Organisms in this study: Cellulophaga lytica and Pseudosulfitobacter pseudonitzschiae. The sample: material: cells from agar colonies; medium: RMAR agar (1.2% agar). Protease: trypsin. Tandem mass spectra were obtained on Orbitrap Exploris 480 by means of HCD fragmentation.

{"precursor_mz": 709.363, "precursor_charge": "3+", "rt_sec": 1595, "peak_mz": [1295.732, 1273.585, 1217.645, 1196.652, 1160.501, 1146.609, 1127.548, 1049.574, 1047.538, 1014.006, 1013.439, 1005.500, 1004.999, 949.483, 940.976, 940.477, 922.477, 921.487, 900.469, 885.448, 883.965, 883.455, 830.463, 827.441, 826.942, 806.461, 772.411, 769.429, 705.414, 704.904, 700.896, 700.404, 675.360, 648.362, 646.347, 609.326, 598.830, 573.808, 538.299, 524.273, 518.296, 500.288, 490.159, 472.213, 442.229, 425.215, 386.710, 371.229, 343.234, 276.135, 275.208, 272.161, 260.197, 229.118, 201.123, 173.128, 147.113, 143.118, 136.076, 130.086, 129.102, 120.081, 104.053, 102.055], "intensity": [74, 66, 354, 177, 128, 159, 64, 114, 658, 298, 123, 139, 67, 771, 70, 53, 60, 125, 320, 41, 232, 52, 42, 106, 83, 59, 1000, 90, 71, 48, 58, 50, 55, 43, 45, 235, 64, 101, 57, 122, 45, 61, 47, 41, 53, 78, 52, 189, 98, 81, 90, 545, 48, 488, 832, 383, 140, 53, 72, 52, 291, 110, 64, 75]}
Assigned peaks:
y1 147.11
y2 275.21
y6 705.41
y7 806.46
y8 921.49
y9 1049.57
y10 1196.65
y10++ 598.83
y11 1295.73
y11++ 648.36
y12++ 704.90
y13++ 769.43
y14++ 826.94
y15++ 883.97
y16++ 949.48
y17++ 1014.01
b2 229.12
y1-H2O 129.10
y1-NH3 130.09
y16-H2O++ 940.48
y16-NH3++ 940.98
y17-H2O++ 1005.00
y17-NH3++ 1005.50
a2 201.12
int. TIK 343.23
int. EMND 490.16
Imm-E 102.06
Imm-M 104.05
Imm-F 120.08
y14++ iso1 827.44
Putative IDs:
1. VEMNDELVFKDTSETIKK [near certain]
PTMs: none
Formula: C92H152N22O33S
Intensity explained: 47%
Cleavages seen: 14 of 17
From protein: Glu/Leu/Phe/Val dehydrogenase (Celly_2037, F0RDU8)
Protein positions: 363-380
Observed mass: 2125.067 Da